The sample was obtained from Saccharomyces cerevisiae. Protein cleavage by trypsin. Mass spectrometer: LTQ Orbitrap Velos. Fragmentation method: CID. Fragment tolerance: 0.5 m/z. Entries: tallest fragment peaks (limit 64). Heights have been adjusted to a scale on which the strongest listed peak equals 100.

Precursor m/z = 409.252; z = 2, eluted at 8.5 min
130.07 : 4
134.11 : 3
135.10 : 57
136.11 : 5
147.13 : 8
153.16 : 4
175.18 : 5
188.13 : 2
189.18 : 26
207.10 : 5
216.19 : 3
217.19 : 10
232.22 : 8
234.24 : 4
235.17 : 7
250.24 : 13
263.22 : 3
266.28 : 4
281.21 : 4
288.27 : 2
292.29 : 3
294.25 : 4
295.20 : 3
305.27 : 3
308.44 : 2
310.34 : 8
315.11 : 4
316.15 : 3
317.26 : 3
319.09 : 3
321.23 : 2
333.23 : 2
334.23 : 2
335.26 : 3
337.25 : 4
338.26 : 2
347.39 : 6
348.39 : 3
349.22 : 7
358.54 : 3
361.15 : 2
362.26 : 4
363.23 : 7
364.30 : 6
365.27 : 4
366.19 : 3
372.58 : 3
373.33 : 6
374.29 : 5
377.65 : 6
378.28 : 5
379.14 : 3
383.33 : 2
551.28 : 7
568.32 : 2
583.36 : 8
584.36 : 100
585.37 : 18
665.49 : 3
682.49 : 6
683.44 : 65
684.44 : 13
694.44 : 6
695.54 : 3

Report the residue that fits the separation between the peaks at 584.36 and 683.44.
The separation is 99.08, consistent with valine (V) at residue mass 99.07.

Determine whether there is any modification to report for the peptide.
Yes, the peptide carries a heavy SILAC label on K1 and a heavy SILAC label on K7.

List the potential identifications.
1. K(+6.02)VGYNPK(+6.02) (0.99)

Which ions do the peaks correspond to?
* 153.16 = y1 +K(+6.02)
* 250.24 = y2 +P
* 584.36 = y5 +GYN
* 683.44 = y6 +V
* 234.24 = b2 +K(+6.02)V
* 568.32 = b5 +GYN
* 135.10 = y1-H2O
* 216.19 = b2-H2O
* 217.19 = b2-NH3
* 263.22 = a3
* 585.37 = y5+i
* 684.44 = y6+i

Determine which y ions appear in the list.
y1, y2, y5 and y6.

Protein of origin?
Elongation factor 1-alpha (TEF1, P02994), residues 178 to 184.

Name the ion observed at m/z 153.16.
m/z 153.16 is assigned as y1, that is, the last residue (K), charge 1+.

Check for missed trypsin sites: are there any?
None.